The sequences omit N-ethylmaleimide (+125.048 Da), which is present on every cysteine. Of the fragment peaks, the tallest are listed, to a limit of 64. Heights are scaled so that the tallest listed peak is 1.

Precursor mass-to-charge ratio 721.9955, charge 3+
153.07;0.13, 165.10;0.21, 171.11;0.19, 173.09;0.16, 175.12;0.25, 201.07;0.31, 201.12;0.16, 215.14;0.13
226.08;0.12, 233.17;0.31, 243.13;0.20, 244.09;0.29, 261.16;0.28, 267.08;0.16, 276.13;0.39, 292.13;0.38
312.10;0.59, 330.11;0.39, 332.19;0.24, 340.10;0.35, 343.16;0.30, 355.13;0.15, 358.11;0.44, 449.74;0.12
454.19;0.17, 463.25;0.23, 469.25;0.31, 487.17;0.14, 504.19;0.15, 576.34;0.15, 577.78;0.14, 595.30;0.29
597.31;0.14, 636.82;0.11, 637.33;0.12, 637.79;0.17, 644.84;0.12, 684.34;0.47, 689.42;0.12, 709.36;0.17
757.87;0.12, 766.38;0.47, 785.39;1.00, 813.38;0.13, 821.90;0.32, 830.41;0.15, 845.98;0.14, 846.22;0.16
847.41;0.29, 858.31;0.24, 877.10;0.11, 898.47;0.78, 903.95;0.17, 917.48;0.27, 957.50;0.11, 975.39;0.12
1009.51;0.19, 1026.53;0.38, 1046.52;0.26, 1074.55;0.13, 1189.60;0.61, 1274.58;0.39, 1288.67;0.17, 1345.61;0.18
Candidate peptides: {"ECFQNEVYQLTSQHANK": "very strong"}
Mods: only the fixed ones
Calculated monoisotopic mass: 2162.9691 Da
Error: -2.1 ppm
Explained intensity: 62%
Bonds covered: 14 of 16
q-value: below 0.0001
Interpreted peaks: 215.14 -> internal-LT, 226.08 -> internal-NE-H2O, 244.09 -> internal-NE, 261.16 -> y2, 276.13 -> internal-FQ, 292.13 -> internal-YQ, 330.11 -> a2, 332.19 -> y3, 340.10 -> b2-H2O, 343.16 -> internal-NEV, 358.11 -> b2, 449.74 -> y8^2, 469.25 -> y4, 487.17 -> b3-H2O, 504.19 -> internal-CFQ, 595.30 -> y10^2, 597.31 -> y5, 644.84 -> y11^2, 684.34 -> y6, 709.36 -> y12^2, 757.87 -> y13-NH3^2, 766.38 -> y13^2, 785.39 -> y7, 821.90 -> y14-NH3^2, 830.41 -> y14^2, 858.31 -> b6-H2O, 898.47 -> y8, 903.95 -> y15^2, 975.39 -> b7, 1009.51 -> y9-NH3, 1026.53 -> y9, 1189.60 -> y10, 1288.67 -> y11

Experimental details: The sample analysed here came from Drosophila melanogaster. The sample: strain: S2R+; material: cells; genotype: control knockdown (lacZ dsRNA). Protease used: trypsin. Note that the data were acquired on Q Exactive Plus with HCD fragmentation.